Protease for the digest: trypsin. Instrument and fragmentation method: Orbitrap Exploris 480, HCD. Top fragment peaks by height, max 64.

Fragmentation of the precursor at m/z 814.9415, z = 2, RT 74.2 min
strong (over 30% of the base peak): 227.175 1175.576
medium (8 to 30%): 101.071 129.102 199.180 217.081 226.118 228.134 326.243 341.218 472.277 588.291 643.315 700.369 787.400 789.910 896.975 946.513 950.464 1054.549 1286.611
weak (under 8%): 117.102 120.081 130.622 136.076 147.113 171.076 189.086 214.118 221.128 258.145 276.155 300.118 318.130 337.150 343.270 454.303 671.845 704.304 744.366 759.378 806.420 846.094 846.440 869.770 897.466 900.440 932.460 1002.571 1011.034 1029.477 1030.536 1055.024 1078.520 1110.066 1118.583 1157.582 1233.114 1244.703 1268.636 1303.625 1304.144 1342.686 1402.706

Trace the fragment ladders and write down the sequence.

Precursor neutral mass is 1627.868 Da (m/z 814.9415, charge state 2+).

Beginning at water plus a proton (19.018), read the y ions from the C-terminus:
y1 147.113: +128.095 = K
y2 276.155: +129.042 = E
y4 472.277: +196.122 = a gap, perhaps P + V
y6 700.369: +228.092 = a gap, perhaps D + L/I, or E + V, or M + P, or N + N
y7 787.400: +87.031 = S
y8 950.464: +163.064 = Y
y9 1078.520: +128.056 = Q
y10 1175.576: +97.056 = P
y11 1303.625: +128.049 = Q
y12 1402.706: +99.081 = V
Step from the last y ion to MH+: 226.17 = maybe L/I + L/I

b ladder (N-terminus first), start = proton (1.007):
b2 227.175: +226.168 = maybe L/I + L/I
b3 326.243: +99.068 = V
b4 454.303: +128.060 = Q

That gives [226.168 Da]VQPQYS[228.092 Da][196.122 Da]EK; these steps do not settle the rest.

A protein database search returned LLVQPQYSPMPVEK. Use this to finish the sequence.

The gap of 226.168 is LL, calculated 226.168.
The gap of 228.092 is PM, calculated 228.093.
The gap of 196.122 is PV, calculated 196.121.
The peptide's calculated mass is 1627.864 Da.

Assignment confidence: high
Annotation:
1175.576	y(10)+
227.175	b(2)+
199.180	a(2)+
588.291	y(10)++
228.134	int VQ
700.369	y(6)+
472.277	y(4)+
326.243	b(3)+
643.315	y(11)-H2O++
787.400	y(7)+
950.464	y(8)+
101.071	imm Q
1286.611	y(11)-NH3+
129.102	y(1)-H2O+
226.118	int QP
341.218	int LVQ
1303.625	y(11)+
454.303	b(4)+
147.113	y(1)+
1078.520	y(9)+
1402.706	y(12)+
136.076	imm Y
704.304	int PQYSPM
276.155	y(2)+
932.460	y(8)-H2O+
258.145	y(2)-H2O+
806.420	precursor-NH3++